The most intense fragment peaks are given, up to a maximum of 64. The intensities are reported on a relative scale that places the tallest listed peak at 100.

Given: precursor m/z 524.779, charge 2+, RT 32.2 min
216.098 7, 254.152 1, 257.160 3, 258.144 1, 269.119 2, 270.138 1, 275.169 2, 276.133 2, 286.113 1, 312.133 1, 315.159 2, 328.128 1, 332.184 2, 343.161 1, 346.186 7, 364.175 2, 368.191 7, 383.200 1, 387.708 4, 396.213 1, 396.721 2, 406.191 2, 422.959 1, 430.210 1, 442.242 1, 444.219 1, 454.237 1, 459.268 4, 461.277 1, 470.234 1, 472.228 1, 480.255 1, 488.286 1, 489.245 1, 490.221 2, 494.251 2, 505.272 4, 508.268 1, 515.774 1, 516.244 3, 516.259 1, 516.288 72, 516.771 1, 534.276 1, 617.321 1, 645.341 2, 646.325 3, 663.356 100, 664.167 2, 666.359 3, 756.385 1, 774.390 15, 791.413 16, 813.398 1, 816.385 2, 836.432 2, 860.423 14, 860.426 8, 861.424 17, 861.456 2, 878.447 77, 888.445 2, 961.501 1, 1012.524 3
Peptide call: AVSQFGLNGR
Est. probability: 99%
Monoisotopic mass: 1047.5461 Da; Share of listed intensity explained: 80%; Bond coverage: 6 of 9; Stretches of unproven order: A1-V2, N8-R10
Peaks accounted for:
| m/z | ion |
|---|---|
| 216.098 | int. SQ |
| 258.144 | b3 |
| 276.133 | int. QF |
| 332.184 | y6 2+ |
| 346.186 | y3 |
| 368.191 | b4-H2O |
| 396.213 | y7 2+ |
| 442.242 | y4-NH3 |
| 459.268 | y4 |
| 480.255 | y9-H2O 2+ |
| 515.774 | precursor-H2O 2+ |
| 516.244 | b5-NH3 |
| 516.259 | precursor-NH3 2+ |
| 516.288 | y5 |
| 646.325 | y6-NH3 |
| 663.356 | y6 |
| 774.390 | y7-NH3 |
| 791.413 | y7 |
| 860.426 | y8-H2O |
| 861.424 | y8-NH3 |
| 878.447 | y8 |

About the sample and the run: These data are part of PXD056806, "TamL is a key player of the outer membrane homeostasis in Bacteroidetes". Organism(s): Flavobacterium johnsoniae. Recorded for this sample: medium: CYE medium. The proteins were cleaved with trypsin. Recorded on timsTOF Pro.